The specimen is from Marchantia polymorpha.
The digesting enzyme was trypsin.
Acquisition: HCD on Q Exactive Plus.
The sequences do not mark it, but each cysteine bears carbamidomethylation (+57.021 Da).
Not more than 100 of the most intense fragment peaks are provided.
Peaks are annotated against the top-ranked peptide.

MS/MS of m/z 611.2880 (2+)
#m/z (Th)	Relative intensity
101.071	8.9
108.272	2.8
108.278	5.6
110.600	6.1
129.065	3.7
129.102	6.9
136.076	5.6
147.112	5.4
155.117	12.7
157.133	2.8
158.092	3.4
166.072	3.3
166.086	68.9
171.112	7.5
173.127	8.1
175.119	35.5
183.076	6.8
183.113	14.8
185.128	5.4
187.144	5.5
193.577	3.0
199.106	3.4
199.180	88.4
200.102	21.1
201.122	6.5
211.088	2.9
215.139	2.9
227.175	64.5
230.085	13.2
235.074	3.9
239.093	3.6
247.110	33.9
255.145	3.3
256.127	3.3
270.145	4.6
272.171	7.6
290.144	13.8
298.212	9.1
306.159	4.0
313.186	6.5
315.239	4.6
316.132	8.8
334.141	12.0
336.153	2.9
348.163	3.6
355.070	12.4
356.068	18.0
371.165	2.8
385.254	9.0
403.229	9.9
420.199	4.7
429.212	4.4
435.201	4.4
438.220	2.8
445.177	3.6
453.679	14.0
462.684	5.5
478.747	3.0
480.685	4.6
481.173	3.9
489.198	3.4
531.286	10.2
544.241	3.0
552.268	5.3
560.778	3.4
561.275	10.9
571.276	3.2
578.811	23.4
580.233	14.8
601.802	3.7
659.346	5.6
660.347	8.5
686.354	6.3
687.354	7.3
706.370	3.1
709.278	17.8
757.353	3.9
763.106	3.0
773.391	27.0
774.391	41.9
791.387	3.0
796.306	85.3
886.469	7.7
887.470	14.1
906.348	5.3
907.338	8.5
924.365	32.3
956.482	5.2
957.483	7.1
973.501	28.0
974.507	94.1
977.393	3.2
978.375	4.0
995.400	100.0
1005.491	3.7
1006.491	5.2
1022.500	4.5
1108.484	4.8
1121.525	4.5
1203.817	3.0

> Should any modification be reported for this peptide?
No, none.

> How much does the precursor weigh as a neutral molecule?
Computed: 1220.561 Da. Method: (m/z − 1.00728) × 2.

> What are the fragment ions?
* 175.119 = y1 +R
* 306.159 = y2 +M
* 420.199 = y3 +N
* 580.233 = y4 +C
* 709.278 = y5 +E
* 796.306 = y6 +S
* 924.365 = y7 +Q
* 462.684 = y7(2+)
* 995.400 = y8 +A
* 1108.484 = y9 +L
* 227.175 = b2 +LL
* 298.212 = b3 +A
* 158.092 = y1-17
* 906.348 = y7-18
* 907.338 = y7-17
* 453.679 = y7-18(2+)
* 977.393 = y8-18
* 978.375 = y8-17
* 489.198 = y8-18(2+)
* 199.180 = a2
* 313.186 = internal-LAQ
* 101.071 = Q immonium

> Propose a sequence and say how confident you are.
LLAQSECNMR
Match probability: 99%
Likely also present: VM(+15.99)SINQQIDR [z=2] - b2 247.110, y2 290.144, b3 334.141, y3 403.229, y4 531.286, y5 659.346, y6 773.391, y7 886.469, y8 973.501